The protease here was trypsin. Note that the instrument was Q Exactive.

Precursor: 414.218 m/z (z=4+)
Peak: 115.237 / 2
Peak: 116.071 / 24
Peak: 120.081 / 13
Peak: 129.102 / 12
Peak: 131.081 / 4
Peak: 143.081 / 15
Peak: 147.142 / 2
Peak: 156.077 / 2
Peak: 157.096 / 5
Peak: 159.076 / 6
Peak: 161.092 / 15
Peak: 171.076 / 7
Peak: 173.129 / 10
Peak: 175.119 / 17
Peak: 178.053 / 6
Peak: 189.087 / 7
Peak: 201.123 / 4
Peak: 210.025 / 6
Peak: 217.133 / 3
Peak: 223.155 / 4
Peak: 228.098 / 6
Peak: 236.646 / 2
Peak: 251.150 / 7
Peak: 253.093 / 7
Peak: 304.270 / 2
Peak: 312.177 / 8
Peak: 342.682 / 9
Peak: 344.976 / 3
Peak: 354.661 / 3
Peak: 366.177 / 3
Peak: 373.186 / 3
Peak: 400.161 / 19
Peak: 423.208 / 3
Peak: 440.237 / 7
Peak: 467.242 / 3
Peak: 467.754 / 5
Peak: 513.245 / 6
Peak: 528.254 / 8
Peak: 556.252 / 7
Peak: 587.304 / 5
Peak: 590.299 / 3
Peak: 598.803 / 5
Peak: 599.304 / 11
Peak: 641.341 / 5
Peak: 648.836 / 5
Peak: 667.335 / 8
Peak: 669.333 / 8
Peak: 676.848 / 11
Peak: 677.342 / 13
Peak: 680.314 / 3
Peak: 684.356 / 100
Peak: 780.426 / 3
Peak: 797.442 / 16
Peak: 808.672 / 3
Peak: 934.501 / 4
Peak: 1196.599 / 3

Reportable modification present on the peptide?
No modifications to list.

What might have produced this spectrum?
ISTGVFDHLPFQHR - confident

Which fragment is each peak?
  684.36 y5
  400.16 int(FDH)
  175.12 y1
  797.44 y6
  161.09 int(ST-28)
  120.08 immonium F
  129.10 int(GV-28)
  676.85 y11(2+)
  173.13 a2
  342.68 y5(2+)
  312.18 y2
  667.34 y5-17
  253.09 int(DH)
  171.08 int(ST-18)
  251.15 int(HL)
  189.09 int(ST)
  440.24 y3
  159.08 int(TG)
  513.25 int(FDHL)
  157.10 int(GV)
  587.30 y4
  598.80 y9(2+)
  467.75 y7(2+)
  223.16 int(HL-28)
  201.12 b2
  934.50 y7
  131.08 int(TG-28)
  366.18 int(DHL)
  423.21 y3-17
  373.19 int(PFQ)
  1196.60 y9

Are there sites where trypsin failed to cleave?
None were missed.

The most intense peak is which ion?
Peak m/z 684.356 -> y5: the last 5 residues (PFQHR), charge 1+.

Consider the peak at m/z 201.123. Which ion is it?
At m/z 201.123: b2, corresponding to the first 2 residues (IS), charge 1+.